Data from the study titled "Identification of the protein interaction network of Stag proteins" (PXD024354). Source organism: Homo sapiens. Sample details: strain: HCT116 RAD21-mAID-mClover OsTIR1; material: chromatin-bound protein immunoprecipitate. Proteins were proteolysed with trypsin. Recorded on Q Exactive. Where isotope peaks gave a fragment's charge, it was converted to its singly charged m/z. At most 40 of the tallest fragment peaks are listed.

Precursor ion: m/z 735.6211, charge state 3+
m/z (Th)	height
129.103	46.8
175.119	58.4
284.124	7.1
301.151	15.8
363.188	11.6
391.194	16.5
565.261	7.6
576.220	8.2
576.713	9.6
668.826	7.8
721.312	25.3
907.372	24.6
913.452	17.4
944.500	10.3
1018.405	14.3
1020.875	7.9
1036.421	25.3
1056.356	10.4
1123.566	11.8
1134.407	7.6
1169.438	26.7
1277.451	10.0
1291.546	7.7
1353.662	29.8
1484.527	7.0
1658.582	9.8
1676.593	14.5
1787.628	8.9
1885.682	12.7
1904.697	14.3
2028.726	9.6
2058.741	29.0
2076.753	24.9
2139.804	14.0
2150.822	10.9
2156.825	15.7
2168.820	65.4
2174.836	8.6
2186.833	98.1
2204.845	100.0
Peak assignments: 175.12 (y1); 391.19 (y3); 721.31 (y7); 907.37 (y9); 1036.42 (y10); 576.22 (y11++); 1904.70 (y18); 2076.75 (y20); 301.15 (b3); 1169.44 (b11); 1484.53 (b14); 1018.41 (y10-H2O); 1134.41 (y11-NH3); 1787.63 (y17-H2O); 2058.74 (y20-H2O); 284.12 (b3-NH3); 576.71 (b11-NH3++); 2204.85 (precursor)
Putative peptide: KGDVEGSQSQDEGEGSGESER with a calcium ion in place of two protons (+37.947 Da) (unlocalised) (prob. 0.40)